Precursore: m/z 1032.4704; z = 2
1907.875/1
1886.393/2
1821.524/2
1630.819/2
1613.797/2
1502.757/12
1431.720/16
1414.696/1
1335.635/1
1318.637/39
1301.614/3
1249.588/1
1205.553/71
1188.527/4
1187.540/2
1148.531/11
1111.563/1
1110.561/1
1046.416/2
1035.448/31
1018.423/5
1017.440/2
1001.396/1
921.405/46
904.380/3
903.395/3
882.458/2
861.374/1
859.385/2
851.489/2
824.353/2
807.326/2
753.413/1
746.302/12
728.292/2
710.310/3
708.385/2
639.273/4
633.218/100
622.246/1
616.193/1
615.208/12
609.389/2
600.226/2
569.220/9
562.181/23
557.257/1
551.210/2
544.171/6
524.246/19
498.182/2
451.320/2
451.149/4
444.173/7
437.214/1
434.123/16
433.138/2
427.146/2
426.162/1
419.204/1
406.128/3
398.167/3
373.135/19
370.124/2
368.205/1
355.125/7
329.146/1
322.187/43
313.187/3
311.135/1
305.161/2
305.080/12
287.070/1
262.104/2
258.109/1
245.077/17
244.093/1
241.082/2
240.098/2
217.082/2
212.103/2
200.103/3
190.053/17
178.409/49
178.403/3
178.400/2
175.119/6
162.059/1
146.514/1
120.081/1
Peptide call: [+42.0106]-M[+15.9949]DEQALLGLNPNADSDFR [very high, 99%]
PTMs: acetylation on the N-terminus and oxidation on M1; Molecular formula: C86H134N24O33S; Explained intensity: 87%; Protein's organism: Homo sapiens; Stretches of unproven order: none
Annotation:
- 633.218: b5
- 1205.553: y11
- 921.405: y8
- 322.187: y2
- 1318.637: y12
- 1035.448: y9
- 562.181: b4
- 373.135: int DEQ
- 524.246: y4
- 190.053: b1
- 245.077: int DE
- 1431.720: y13
- 434.123: b3
- 1502.757: y14
- 746.302: b6
- 305.080: b2
- 615.208: b5-H2O
- 1148.531: y10
- 569.220: b5-CH4SO
- 355.125: int DEQ-H2O
- 444.173: int DEQA
- 544.171: b4-H2O
- 175.119: y1
- 1018.423: y9-NH3
- 639.273: y5
- 1188.527: y11-NH3
- 904.380: y8-NH3
- 406.128: a3
- 313.187: int QAL
- 903.395: y8-H2O
- 398.167: int PNAD
- 1301.614: y12-NH3
- 710.310: y6
- 200.103: int QA
- 824.353: y7
- 217.082: int DE-CO
- 1017.440: y9-H2O
- 498.182: b4-CH4SO
- 1187.540: y11-H2O
- 241.082: b2-CH4SO
- 370.124: b3-CH4SO
- 240.098: int EQ-H2O
- 1630.819: y15
- 728.292: b6-H2O
- 305.161: y2-NH3
- 212.103: int NP
- 859.385: b7
- 807.326: y7-NH3
- 600.226: int PNADSD
- 1613.797: y15-NH3
- 258.109: int EQ
- 329.146: int EQA
- 616.193: b5-NH3
- 437.214: y3
- 1414.696: y13-NH3
- 311.135: int EQA-H2O
- 287.070: b2-H2O
- 120.081: imm. F
- 419.204: y3-H2O
- 162.059: a1
- 622.246: y5-NH3

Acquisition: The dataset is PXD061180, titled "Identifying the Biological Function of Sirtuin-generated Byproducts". The sample analysed here came from Homo sapiens. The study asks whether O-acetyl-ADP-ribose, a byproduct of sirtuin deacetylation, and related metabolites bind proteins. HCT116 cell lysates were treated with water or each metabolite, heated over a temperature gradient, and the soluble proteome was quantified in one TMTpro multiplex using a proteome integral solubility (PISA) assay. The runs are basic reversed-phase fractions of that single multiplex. HCT116 NP-40 lysates treated 30 min with 1 mM metabolite or water, heated 48-58 °C, soluble fraction pooled, SP3 trypsin/LysC digestion, TMTpro labelling, basic RP fractionation (12 fractions), nanoLC-MS/MS on Orbitrap Fusion Lumos, HCD MS2. Recorded for this sample: strain: HCT116; material: cell lysate; extract: soluble fraction after 48-58 °C heat gradient; multiplexed treatments: water control, O-acetyl-ADP-ribose, ADP-ribose, nicotinamide, NAD, AMP (1 mM each). Proteins were cut into peptides with trypsin. Fragment spectra were generated by HCD and measured on Orbitrap Fusion Lumos.